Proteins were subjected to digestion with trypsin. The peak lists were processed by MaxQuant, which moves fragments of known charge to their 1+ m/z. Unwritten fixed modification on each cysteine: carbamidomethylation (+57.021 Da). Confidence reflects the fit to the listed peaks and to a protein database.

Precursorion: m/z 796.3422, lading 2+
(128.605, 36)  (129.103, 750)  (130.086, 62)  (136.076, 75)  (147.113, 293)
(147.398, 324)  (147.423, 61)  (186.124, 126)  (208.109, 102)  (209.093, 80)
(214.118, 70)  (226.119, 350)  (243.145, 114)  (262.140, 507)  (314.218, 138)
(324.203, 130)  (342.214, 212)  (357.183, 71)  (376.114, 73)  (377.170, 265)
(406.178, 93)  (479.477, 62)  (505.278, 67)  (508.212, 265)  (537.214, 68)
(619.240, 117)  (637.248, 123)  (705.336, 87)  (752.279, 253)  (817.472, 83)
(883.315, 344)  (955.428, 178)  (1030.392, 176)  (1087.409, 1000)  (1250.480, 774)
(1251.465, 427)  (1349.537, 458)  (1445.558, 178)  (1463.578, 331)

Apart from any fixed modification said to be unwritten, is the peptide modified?
None.

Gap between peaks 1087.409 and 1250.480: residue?
They sit 163.071 apart, and that matches tyrosine (Y) (residue mass 163.063).

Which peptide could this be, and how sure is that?
1) KNVYGFMDEMDDK - confident, 99%

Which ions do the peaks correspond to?
129.103 (y1-H2O), 130.086 (y1-NH3), 136.076 (imm. Y), 147.113 (y1), 186.124 (int NV-CO), 214.118 (int NV), 226.119 (b2-NH3), 243.145 (b2), 262.140 (y2), 314.218 (a3), 324.203 (b3-H2O), 342.214 (b3), 377.170 (y3), 505.278 (b4), 508.212 (y4), 619.240 (y5-H2O), 637.248 (y5), 752.279 (y6), 883.315 (y7), 955.428 (b8), 1030.392 (y8), 1087.409 (y9), 1250.480 (y10), 1349.537 (y11), 1445.558 (b12), 1463.578 (y12)

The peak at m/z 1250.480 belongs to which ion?
The peak at m/z 1250.480 is assigned to y10, which represents the last 10 residues (YGFMDEMDDK), charge 1+.

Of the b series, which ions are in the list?
b2, b3, b4, b8 and b12.